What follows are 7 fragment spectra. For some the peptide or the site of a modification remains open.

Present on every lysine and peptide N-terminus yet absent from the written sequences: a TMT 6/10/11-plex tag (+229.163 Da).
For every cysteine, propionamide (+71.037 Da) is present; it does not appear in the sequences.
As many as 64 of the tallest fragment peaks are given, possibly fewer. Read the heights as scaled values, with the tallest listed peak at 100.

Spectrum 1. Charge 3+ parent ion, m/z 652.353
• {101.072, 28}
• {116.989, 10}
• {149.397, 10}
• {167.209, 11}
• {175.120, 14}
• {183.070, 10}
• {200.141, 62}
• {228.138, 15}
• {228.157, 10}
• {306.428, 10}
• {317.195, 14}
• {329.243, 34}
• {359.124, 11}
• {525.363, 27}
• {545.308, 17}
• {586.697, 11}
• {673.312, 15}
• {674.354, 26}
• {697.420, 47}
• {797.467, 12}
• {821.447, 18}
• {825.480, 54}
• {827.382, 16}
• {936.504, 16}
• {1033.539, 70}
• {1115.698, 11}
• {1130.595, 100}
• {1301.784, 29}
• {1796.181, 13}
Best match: VPVGDQPPDIEYQIR (confidence 0.98)
Matched peaks: y9 at 1130.595; y8 at 1033.539; b6 at 825.480; b5 at 697.420; b1 at 329.243; Imm-Q at 101.072; b3 at 525.363; y6 at 821.447; y7 at 936.504; y1 at 175.120

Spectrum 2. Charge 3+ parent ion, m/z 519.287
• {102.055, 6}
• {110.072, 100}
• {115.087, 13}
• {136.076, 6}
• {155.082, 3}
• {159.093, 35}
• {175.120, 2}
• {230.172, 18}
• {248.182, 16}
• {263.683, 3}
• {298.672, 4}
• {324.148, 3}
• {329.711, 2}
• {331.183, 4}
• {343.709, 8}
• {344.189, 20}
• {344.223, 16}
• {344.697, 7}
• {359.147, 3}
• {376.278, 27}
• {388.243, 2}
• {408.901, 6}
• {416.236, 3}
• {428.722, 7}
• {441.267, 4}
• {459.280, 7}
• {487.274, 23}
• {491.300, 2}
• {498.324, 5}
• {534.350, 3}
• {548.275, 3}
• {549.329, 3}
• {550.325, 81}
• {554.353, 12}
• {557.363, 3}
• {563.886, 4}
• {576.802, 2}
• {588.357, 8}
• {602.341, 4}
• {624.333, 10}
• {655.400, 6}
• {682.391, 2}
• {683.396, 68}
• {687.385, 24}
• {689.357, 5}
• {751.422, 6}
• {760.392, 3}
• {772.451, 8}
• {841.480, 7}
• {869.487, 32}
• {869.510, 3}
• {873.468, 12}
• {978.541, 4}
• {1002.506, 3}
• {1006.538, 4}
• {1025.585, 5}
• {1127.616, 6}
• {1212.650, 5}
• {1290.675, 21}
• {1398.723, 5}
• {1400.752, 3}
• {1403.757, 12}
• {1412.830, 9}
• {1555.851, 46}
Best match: NPLEWHCK (confidence 0.99)
Matched peaks: Imm-H at 110.072; y2 at 550.325; b4 at 683.396; prec at 1555.851; Imm-W at 159.093; b5 at 869.487; y1 at 376.278; y3 at 687.385; intact tag at 230.172; y4 at 873.468; b3 at 554.353; y4-17(2+) at 428.722; a5 at 841.480; a4 at 655.400; Imm-E at 102.055; y7 at 1212.650; b6 at 1006.538; b2 at 441.267; a6 at 978.541; internal WH at 324.148; y5 at 1002.506

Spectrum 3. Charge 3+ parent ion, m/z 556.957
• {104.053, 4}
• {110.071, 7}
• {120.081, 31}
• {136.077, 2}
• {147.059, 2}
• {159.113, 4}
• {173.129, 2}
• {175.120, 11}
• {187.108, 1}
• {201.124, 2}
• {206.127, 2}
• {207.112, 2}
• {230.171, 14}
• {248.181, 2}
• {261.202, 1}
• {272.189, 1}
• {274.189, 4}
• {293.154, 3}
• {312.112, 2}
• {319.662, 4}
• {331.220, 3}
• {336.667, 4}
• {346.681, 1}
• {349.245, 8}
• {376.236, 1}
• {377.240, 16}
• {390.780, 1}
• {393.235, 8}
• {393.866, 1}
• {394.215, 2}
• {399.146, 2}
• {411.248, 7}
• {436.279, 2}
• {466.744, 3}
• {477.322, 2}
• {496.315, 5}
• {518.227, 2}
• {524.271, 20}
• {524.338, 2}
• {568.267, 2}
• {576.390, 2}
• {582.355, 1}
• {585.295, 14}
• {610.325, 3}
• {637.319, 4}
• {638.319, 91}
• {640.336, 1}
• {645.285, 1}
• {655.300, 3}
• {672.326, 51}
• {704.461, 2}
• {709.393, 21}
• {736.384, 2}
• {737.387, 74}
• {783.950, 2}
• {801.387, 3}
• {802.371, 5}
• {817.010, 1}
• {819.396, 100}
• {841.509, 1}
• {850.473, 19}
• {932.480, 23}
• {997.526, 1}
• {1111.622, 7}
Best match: YMNVLFSCHVR (confidence 0.99)
Matched peaks: y6 at 819.396; b3 at 638.319; b4 at 737.387; y5 at 672.326; Imm-F at 120.081; y7 at 932.480; a4 at 709.393; b2 at 524.271; b5 at 850.473; y4 at 585.295; intact tag at 230.171; y1 at 175.120; b1 at 393.235; Imm-H at 110.071; y3 at 411.248; y6-17 at 802.371; y2 at 274.189; Imm-M at 104.053; y5(2+) at 336.667; a3 at 610.325; y5-17 at 655.300; y6-18 at 801.387; y4(2+) at 293.154; y7(2+) at 466.744; internal CH at 312.112; y3(2+) at 206.127; Imm-Y at 136.077; y4-17 at 568.267; internal SCH at 399.146

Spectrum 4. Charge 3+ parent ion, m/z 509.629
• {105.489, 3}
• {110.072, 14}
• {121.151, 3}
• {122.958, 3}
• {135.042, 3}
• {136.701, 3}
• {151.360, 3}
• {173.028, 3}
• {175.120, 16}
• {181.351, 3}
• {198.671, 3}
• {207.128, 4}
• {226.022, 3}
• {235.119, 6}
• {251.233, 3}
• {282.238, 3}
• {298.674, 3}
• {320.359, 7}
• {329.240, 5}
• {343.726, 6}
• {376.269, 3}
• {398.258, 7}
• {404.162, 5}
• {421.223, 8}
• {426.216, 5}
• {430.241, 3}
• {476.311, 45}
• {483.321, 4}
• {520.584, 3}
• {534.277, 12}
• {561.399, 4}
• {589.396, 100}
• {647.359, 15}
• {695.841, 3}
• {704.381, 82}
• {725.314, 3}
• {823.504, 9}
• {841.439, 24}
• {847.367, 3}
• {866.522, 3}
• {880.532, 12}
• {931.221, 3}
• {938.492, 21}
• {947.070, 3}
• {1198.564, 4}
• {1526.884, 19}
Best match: VFIPHGLIMDR (confidence 0.99)
Matched peaks: b3 at 589.396; y6 at 704.381; b2 at 476.311; y7 at 841.439; y8 at 938.492; prec at 1526.884; y1 at 175.120; y5 at 647.359; Imm-H at 110.072; y4 at 534.277; b6 at 880.532; b5 at 823.504; y7(2+) at 421.223; internal PH at 235.119; b1 at 329.240; y3-17 at 404.162; a3 at 561.399

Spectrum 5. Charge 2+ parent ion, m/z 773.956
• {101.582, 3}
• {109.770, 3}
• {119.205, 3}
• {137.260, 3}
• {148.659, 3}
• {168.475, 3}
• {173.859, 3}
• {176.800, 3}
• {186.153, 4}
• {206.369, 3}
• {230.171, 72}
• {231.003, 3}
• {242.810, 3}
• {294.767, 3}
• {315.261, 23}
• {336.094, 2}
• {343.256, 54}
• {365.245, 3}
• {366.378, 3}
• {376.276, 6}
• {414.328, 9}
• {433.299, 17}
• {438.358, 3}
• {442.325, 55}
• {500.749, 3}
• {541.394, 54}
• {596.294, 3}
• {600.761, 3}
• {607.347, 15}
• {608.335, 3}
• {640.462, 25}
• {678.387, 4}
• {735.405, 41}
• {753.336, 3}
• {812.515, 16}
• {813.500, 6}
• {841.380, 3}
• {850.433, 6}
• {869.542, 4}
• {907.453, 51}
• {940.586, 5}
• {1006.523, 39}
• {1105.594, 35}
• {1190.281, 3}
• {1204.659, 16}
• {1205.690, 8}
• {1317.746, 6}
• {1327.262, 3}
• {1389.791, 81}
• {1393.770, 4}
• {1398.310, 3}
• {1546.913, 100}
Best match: LVVVGDGACGK (confidence 0.99)
Matched peaks: prec at 1546.913; intact tag at 230.171; b2 at 442.325; b3 at 541.394; b1 at 343.256; y7 at 907.453; y5 at 735.405; y8 at 1006.523; y9 at 1105.594; b4 at 640.462; a1 at 315.261; y2 at 433.299; b6 at 812.515; y10 at 1204.659; y3 at 607.347; a2 at 414.328; y1 at 376.276; y6 at 850.433; b7 at 869.542; y4 at 678.387

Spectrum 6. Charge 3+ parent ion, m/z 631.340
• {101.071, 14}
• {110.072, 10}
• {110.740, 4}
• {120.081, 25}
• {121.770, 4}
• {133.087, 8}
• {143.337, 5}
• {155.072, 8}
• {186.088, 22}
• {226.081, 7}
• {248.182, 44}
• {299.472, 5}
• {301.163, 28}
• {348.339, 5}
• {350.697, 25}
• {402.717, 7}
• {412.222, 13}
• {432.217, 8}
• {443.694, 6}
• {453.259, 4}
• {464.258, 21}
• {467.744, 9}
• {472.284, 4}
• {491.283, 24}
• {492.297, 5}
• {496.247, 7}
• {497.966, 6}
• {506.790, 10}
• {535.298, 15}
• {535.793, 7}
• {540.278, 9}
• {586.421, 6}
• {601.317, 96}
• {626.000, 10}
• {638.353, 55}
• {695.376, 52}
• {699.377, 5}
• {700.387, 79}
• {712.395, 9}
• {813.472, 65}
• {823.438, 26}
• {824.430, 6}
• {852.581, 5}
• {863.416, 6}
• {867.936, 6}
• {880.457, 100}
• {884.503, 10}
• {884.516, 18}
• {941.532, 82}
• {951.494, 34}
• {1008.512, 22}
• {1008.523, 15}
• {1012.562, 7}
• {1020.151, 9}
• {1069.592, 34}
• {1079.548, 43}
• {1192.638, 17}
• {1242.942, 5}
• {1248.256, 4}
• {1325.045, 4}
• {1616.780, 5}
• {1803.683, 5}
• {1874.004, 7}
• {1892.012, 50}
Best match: no peptide assigned

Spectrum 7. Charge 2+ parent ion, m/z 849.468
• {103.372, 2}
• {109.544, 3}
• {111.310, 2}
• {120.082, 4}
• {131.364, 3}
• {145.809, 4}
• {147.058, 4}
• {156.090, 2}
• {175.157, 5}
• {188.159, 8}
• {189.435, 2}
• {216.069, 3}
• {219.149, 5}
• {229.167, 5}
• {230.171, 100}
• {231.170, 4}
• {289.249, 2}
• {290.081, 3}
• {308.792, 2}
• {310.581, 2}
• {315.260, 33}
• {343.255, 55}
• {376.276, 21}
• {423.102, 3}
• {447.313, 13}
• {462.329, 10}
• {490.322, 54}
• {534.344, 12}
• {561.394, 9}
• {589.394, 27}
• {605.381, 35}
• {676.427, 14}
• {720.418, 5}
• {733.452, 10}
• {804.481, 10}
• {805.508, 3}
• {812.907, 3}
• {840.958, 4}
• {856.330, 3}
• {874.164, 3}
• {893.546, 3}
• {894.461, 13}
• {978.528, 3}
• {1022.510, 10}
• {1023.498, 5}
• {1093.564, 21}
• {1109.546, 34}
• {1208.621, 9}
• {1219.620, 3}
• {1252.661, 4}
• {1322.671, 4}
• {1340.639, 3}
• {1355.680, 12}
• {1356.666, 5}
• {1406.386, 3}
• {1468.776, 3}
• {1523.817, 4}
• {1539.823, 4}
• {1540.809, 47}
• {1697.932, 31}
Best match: LFVSGACDASAK (confidence 0.99)
Matched peaks: intact tag at 230.171; b1 at 343.255; b2 at 490.322; y4 at 605.381; y9 at 1109.546; a1 at 315.260; prec at 1697.932; b3 at 589.394; y1 at 376.276; b8 at 1093.564; b4 at 676.427; y2 at 447.313; y6 at 894.461; y11 at 1355.680; y3 at 534.344; b6 at 804.481; y8 at 1022.510; b5 at 733.452; a2 at 462.329; y10 at 1208.621; a3 at 561.394; y5 at 720.418; prec-17(2+) at 840.958; b11 at 1322.671; Imm-F at 120.082; b7 at 978.528; internal CD at 290.081

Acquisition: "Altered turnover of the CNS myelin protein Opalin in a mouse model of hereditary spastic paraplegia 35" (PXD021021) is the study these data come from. Material from Mus musculus was analysed. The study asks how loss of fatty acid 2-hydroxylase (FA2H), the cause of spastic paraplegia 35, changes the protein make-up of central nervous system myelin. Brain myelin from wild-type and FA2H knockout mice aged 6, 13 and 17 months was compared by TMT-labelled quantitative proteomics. Myelin purified from brain by sucrose gradient; acetone precipitation, DTT reduction, acrylamide alkylation, trypsin digestion, TMTsixplex labelling, OFFGEL fractionation (12 fractions), StageTip desalting; Easy-nLC C18 60 min gradient, Orbitrap Velos HCD top10. Proteolysis: trypsin. The instrument in this experiment was LTQ Orbitrap Velos. Fragments with a clear isotope pattern were recalculated as singly charged ions.